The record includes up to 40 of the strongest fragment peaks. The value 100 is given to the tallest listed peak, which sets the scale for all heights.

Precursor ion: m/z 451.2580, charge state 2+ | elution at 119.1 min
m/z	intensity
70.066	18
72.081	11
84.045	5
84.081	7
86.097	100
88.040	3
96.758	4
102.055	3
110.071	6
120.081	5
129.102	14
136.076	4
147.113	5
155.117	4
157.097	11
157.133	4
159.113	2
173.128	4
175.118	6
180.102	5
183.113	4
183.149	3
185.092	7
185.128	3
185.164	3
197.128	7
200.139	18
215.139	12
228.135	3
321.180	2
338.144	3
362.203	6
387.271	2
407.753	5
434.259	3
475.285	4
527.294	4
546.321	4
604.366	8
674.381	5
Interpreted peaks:
175.118 y1+
387.271 y3+
674.381 y6+
228.135 b2+
200.139 a2+
197.128 int(LT-H2O)
215.139 int(LT)
72.081 immonium V
86.097 immonium L/I
88.040 immonium D
Possible identities:
* NLTADVIR: fair

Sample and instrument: Sample source (organism): Trichoplax sp. H2. Experimental condition: material: whole animals. Enzyme used for proteolysis: trypsin. Acquisition details: instrument Q Exactive, fragmentation HCD.